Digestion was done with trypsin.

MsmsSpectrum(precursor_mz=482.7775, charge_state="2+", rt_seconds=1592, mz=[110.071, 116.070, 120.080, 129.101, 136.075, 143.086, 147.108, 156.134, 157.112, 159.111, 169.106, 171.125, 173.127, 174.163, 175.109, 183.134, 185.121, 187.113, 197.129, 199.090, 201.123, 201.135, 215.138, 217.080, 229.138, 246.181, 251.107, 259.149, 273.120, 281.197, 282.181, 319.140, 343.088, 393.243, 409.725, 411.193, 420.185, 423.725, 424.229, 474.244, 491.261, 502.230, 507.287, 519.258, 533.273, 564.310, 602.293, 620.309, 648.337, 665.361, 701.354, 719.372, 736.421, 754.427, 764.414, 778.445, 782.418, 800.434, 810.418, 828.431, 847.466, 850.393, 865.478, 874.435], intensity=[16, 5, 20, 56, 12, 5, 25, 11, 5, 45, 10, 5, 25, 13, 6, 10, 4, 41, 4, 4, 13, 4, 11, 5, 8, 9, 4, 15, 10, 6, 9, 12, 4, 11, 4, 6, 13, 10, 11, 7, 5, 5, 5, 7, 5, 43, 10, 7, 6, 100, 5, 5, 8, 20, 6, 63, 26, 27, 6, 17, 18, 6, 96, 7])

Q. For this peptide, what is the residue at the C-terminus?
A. K, that is, lysine.

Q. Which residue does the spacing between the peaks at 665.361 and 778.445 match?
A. Delta = 113.084; match: leucine or isoleucine (L/I) (residue mass 113.084).

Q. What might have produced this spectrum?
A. VSLTGNFVK
Reliability: confident
Lower-ranked matches: n/a

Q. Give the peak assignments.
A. immonium F 120.080 | y1-H2O 129.101 | a2 159.111 | internal SL-CO 173.127 | internal LT-H2O 197.129 | internal SL 201.123 | internal LT 215.138 | y2 246.181 | internal TGN 273.120 | b3-H2O 282.181 | internal GNF 319.140 | internal TGNF 420.185 | y4 507.287 | y5 564.310 | y6-NH3 648.337 | y6 665.361 | b7 719.372 | y7 778.445 | b8-H2O 800.434 | y8-H2O 847.466 | y8 865.478

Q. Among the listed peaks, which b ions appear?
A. b7.

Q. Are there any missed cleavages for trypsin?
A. None.

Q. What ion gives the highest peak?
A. m/z 665.361 is labelled y6, which refers to the last 6 residues (TGNFVK), charge 1+.